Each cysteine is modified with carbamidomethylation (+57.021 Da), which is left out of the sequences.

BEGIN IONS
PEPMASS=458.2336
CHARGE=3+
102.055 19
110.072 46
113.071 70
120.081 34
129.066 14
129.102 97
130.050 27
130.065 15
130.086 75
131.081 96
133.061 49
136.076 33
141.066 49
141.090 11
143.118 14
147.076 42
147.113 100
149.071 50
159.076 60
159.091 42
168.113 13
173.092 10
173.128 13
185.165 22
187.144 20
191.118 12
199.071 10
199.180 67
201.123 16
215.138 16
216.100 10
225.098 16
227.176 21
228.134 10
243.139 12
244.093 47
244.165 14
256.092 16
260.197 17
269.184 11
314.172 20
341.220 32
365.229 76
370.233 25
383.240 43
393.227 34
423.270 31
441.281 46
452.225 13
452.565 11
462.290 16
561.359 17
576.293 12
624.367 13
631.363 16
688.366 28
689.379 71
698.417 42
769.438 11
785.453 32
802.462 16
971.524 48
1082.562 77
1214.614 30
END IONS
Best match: GTDQWSHVTTIK
Confidence in the match: very high, 99%
Molecular formula: C60H93N17O20
Monoisotopic mass: 1371.6783 Da
Intensity explained: 44%
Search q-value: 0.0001
Protein: Titin isoform X1 (ttn.1, A0AC58GHJ4)
Neutral mass: 1371.679 Da
Residues whose order the peaks leave open: G1-T2, D3-Q4
Peak identities:
| m/z | ion |
|---|---|
| 147.113 | y1 |
| 260.197 | y2 |
| 462.290 | y4 |
| 561.359 | y5 |
| 698.417 | y6 |
| 785.453 | y7 |
| 393.227 | y7²⁺ |
| 971.524 | y8 |
| 1214.614 | y10 |
| 159.076 | b2 |
| 129.102 | y1-H2O |
| 130.086 | y1-NH3 |
| 1082.562 | y9-NH3 |
| 141.066 | b2-H2O |
| 256.092 | b3-H2O |
| 131.081 | a2 |
| 452.225 | parent-H2O³⁺ |
| 110.072 | H immonium |
| 159.091 | W immonium |

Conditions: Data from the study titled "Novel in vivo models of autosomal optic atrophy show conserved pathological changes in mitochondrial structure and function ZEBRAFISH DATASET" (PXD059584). The sample under study is from Danio rerio. The sample: material: larval heads. Proteolysis was carried out with trypsin. The peptides were measured on Q Exactive. The peak lists were processed by MaxQuant, which moves fragments of known charge to their 1+ m/z.